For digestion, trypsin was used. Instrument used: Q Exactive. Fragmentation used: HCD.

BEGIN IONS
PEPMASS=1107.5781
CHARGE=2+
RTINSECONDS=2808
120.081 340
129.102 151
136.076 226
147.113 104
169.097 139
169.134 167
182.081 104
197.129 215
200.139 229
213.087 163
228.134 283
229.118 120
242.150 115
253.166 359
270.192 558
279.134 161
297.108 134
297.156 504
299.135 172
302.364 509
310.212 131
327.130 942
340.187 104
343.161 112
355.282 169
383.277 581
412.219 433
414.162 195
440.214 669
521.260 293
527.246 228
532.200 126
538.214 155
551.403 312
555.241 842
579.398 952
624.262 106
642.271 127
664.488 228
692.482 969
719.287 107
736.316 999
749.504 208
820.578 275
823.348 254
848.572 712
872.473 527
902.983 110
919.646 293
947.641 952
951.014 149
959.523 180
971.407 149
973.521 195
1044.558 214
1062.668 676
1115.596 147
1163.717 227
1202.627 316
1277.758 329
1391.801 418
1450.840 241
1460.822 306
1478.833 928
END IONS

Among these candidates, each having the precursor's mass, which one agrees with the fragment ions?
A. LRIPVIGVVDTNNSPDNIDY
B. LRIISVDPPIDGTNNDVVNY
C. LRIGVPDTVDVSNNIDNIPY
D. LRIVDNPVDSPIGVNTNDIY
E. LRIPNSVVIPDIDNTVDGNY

Answer: A (LRIPVIGVVDTNNSPDNIDY). The b and y ions that match come to 18 for A, 3 for B, 4 for C, 4 for D and 3 for E.

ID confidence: very strong, 99%
Peak annotations: 136.076 -> Imm-Y, 169.134 -> internal PV-CO, 182.081 -> y1, 197.129 -> internal PV, 200.139 -> internal NI-CO, 213.087 -> internal PD, 228.134 -> internal NI, 229.118 -> internal ID, 253.166 -> b2-NH3, 270.192 -> b2, 297.108 -> y2, 299.135 -> internal NSP, 310.212 -> internal IPV, 327.130 -> internal PDN, 343.161 -> internal DNI, 355.282 -> a3, 383.277 -> b3, 414.162 -> internal NSPD, 440.214 -> internal PDNI, 551.403 -> a5, 555.241 -> internal PDNID, 579.398 -> b5, 664.488 -> a6, 692.482 -> b6, 719.287 -> y6-NH3, 736.316 -> y6, 749.504 -> b7, 820.578 -> a8, 823.348 -> y7, 848.572 -> b8, 902.983 -> b17++, 919.646 -> a9, 947.641 -> b9, 951.014 -> b18-NH3++, 959.523 -> b18++, 1062.668 -> b10, 1163.717 -> b11, 1277.758 -> b12, 1391.801 -> b13, 1450.840 -> a14, 1460.822 -> b14-H2O, 1478.833 -> b14